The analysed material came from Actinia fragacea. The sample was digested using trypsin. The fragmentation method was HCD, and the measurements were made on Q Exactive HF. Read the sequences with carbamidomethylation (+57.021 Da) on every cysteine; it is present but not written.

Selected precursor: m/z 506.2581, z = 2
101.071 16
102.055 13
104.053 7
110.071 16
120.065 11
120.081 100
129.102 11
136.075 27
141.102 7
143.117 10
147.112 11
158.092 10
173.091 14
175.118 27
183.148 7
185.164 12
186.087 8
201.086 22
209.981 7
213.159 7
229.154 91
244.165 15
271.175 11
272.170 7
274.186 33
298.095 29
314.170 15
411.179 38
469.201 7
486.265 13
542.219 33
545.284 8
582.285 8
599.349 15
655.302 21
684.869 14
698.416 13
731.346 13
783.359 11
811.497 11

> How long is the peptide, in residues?
8 residues long.

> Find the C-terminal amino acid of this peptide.
L/I, leucine or isoleucine.

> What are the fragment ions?
y2 +PL 229.154 | b2 +CH 298.095 | b3 +L 411.179 | b4 +M 542.219 | b5 +I 655.302 | b6 +Q 783.359 | Q immonium 101.071 | M immonium 104.053 | H immonium 110.071

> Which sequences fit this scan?
CHLMIQPL, good, 95%

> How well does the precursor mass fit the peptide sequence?
Calculated m/z: 506.2593; error: -2.5 ppm.

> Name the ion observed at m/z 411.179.
m/z 411.179: b3, the first 3 residues (CHL), charge 1+.

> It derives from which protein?
Betaine--homocysteine S-methyltransferase 1-like (LOC116294619, A0A6P8HSE7, Actinia tenebrosa), residues 236 to 243.

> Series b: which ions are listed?
b2, b3, b4, b5 and b6.